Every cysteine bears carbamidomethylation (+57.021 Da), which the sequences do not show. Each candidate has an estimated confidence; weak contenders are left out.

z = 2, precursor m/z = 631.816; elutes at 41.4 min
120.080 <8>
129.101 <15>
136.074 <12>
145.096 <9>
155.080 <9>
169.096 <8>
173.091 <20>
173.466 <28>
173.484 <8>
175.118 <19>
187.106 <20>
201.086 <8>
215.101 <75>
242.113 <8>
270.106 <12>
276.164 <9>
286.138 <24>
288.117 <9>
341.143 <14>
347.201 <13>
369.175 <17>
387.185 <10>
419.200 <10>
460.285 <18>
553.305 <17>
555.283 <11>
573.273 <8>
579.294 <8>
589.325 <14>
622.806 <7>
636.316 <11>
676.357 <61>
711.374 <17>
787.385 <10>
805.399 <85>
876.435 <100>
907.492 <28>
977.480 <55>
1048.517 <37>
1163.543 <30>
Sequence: VDATAESELATR (confident)
Chemical formula: C51H87N15O22; Calculated mass: 1261.6150 Da; Matched intensity: 77%; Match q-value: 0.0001; Precursor neutral mass: 1261.617 Da; Order not fixed by the main ion series: none
What each peak is: 175.118 y1 | 276.164 y2 | 347.201 y3 | 460.285 y4 | 589.325 y5 | 676.357 y6 | 805.399 y7 | 876.435 y8 | 977.480 y9 | 1048.517 y10 | 1163.543 y11 | 215.101 b2 | 286.138 b3 | 387.185 b4 | 787.385 y7-H2O | 573.273 y11-H2O^2 | 369.175 b4-H2O | 187.106 a2 | 622.806 p-H2O^2 | 145.096 int(AT-CO) | 155.080 int(AT-H2O) | 173.091 int(AT) | 201.086 int(AE) | 270.106 int(DAT-H2O) | 288.117 int(DAT)

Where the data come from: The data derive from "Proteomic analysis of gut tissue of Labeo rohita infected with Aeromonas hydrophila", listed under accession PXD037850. The specimen is from Labeo rohita. Conditions of this sample: material: intestine tissue; treatment: vehicle (PBS injection); time: 48 hours post infection. Protease used: trypsin. The fragmentation method was HCD, and the measurements were made on Orbitrap Fusion.